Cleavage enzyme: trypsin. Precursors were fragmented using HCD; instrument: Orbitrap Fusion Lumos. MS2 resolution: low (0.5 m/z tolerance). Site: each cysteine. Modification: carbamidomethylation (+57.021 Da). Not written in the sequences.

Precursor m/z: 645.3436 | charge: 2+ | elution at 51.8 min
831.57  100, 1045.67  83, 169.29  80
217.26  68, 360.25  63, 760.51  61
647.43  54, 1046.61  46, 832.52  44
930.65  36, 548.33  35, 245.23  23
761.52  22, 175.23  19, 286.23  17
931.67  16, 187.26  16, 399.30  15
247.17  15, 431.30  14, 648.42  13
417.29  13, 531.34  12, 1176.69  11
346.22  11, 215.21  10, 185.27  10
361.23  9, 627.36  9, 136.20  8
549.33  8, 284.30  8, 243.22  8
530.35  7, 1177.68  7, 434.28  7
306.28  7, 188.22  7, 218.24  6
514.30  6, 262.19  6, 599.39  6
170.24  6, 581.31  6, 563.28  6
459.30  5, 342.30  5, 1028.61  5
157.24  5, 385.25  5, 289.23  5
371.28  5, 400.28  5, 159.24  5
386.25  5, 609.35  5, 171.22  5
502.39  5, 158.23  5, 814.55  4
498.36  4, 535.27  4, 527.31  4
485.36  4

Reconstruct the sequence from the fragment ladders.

Precursor record: m/z 645.3436 | charge 2+ | neutral mass 1288.673 Da.

Start at 19.018 (water plus a proton) and follow the y series from the C-terminus:
y1 175.23: +156.21 = R
y2 306.28: +131.05 = M
y3 434.28: +128.00 = K/Q
y4 548.33: +114.05 = N
y5 647.43: +99.10 = V
y6 760.51: +113.08 = L/I
y7 831.57: +71.06 = A
y8 930.65: +99.08 = V
y9 1045.67: +115.02 = D
y10 1176.69: +131.02 = M
Interval from the last y ion to the full peptide (MH+): 112.99 = L/I

b ladder from the N-terminus, baseline proton = 1.007:
b2 245.23: +244.22 = a gap (could be D + E, or F + P, or L/I + M, or M(+15.99) + P, in either order)
b3 360.25: +115.02 = D
b4 459.30: +99.05 = V

The assignment is LMDVALVNQMR, and calculation gives its mass as 1288.663 Da. The mass differences alone cannot distinguish L from I or K from Q.

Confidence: confident, 99%
Peak assignments: 175.23 y1+, 306.28 y2+, 434.28 y3+, 548.33 y4+, 647.43 y5+, 760.51 y6+, 831.57 y7+, 930.65 y8+, 1045.67 y9+, 1176.69 y10+, 245.23 b2+, 360.25 b3+, 459.30 b4+, 157.24 y1-H2O+, 289.23 y2-NH3+, 417.29 y3-NH3+, 531.34 y4-NH3+, 814.55 y7-NH3+, 1028.61 y9-NH3+, 342.30 b3-H2O+, 217.26 a2+, 431.30 a4+, 502.39 a5+, 361.23 b3+ 13C, 549.33 y4+ 13C, 648.42 y5+ 13C, 761.52 y6+ 13C, 832.52 y7+ 13C, 931.67 y8+ 13C, 1046.61 y9+ 13C, 1177.68 y10+ 13C